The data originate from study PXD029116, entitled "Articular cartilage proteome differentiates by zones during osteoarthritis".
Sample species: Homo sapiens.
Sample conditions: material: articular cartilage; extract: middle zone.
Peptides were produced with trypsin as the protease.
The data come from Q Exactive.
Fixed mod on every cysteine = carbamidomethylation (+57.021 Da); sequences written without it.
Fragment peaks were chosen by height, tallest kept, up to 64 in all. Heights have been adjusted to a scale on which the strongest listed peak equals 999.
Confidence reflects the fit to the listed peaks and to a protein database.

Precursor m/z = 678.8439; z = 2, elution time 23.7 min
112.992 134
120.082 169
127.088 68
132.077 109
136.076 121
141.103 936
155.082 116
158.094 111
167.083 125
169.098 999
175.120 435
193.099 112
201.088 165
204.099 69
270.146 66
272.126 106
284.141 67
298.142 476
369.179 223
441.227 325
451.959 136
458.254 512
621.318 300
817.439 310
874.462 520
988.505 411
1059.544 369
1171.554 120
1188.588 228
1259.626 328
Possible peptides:
1. PAEANGPVYPWR - high
Modifications: none; Formula: C63H89N17O17; Theoretical neutral mass: 1355.6622 Da; Precursor error: +8.1 ppm; Intensity explained: 90%; Cleavages seen: 9 of 11; Protein's organism: Homo sapiens; Measured neutral mass: 1355.673 Da; Peptide ends: one end was not made by the enzyme
Fragment assignments:
127.09  internal GP-CO
136.08  immonium Y
141.10  a2
155.08  internal GP
158.09  y1-NH3
169.10  b2
175.12  y1
201.09  internal AE
270.15  a3
272.13  internal AEA
284.14  internal PW
298.14  b3
369.18  b4
441.23  y3-NH3
458.25  y3
621.32  y4
817.44  y6
874.46  y7
988.51  y8
1059.54  y9
1171.55  y10-NH3
1188.59  y10
1259.63  y11